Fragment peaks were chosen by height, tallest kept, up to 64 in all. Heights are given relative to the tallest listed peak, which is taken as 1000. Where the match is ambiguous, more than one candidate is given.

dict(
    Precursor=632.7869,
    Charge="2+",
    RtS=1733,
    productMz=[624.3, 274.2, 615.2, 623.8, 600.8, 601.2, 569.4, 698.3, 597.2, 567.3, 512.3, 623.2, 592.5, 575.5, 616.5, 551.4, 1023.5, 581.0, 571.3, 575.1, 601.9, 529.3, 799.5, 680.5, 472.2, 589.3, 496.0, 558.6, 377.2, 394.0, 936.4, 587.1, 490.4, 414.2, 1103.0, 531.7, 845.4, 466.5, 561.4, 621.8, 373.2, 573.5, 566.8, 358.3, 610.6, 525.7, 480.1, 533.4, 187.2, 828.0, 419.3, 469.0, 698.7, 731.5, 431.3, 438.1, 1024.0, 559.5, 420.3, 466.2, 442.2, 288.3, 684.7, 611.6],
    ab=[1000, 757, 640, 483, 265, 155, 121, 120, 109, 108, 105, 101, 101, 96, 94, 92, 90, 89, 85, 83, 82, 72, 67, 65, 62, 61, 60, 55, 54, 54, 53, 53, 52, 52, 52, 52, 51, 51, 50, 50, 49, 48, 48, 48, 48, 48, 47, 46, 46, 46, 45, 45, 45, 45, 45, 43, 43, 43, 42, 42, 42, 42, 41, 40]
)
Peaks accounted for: y_5 551.4; y_6 +F 698.3; y_7 +T 799.5; y_8 +H 936.4; y_10 2+ +VN 575.5; b_4 466.2; b_5 +T 567.3; y_5-H2O 533.4; y_6-H2O 680.5; a_2 187.2; parent-H2O 2+ 624.3
Plausible peptides: {"DVNHTFASM[Oxidation]AR": "99%"}
PTMs: oxidation on M9 | Monoisotopic mass: 1263.5666 Da | Share of listed intensity explained: 25% | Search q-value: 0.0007 | From protein: Alternative oxidase (AB1Y20_011788, A0AB34IJH2) | Order taken from the database: V2-N3, A7-R11

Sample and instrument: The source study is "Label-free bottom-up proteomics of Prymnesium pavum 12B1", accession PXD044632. Sample species: Prymnesium parvum. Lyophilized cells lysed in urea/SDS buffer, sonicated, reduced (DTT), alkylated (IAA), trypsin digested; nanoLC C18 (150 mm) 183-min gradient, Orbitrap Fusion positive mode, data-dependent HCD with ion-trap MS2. Conditions of this sample: strain: 12B1; material: lyophilized cell pellet; extract: tryptic peptides (urea/SDS lysate). Protease: trypsin. Which instrument and fragmentation? Orbitrap Fusion and CID. Fragments were measured at unit resolution, so match them within 0.5 m/z.